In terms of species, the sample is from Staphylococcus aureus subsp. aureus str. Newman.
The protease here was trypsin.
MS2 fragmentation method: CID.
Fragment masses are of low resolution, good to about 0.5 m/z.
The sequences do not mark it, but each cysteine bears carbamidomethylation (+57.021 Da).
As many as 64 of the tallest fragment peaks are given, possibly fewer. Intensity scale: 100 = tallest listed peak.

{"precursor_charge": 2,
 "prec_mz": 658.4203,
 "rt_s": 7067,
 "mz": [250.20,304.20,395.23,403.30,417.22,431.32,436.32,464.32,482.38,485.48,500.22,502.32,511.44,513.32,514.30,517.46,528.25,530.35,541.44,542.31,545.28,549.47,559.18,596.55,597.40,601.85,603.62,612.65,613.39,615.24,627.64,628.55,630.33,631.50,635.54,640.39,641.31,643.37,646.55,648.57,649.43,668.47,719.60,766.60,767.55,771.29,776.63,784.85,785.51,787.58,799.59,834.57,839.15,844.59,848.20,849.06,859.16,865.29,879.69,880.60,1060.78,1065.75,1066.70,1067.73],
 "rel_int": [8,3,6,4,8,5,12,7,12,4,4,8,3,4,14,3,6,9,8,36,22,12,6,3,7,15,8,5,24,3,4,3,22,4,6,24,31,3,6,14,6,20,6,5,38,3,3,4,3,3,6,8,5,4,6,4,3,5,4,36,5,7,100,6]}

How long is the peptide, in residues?
Length: 11 residues.

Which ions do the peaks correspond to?
250.20 → b2
436.32 → b3
464.32 → y4-18
482.38 → y4
549.47 → b4
597.40 → y5
601.85 → y10^2
648.57 → b5
668.47 → y6
719.60 → b6
767.55 → y7
834.57 → b7
880.60 → y8
1060.78 → b9
1066.70 → y9
1067.73 → y9 iso1

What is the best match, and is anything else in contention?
{"LK(+8)WLVADLLTK(+8)": 0.99}

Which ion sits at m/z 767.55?
The identity of the m/z 767.55 peak is y7: the last 7 residues (VADLLTK), charge 1+.

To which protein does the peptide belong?
Protein/nucleic acid deglycase HchA (hchA, A6QEK3), residues 235 to 245.

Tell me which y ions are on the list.
y4, y5, y6, y7, y8, y9 and y10.

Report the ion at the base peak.
At m/z 1066.70 the ion is y9, which denotes the last 9 residues (WLVADLLTK), charge 1+.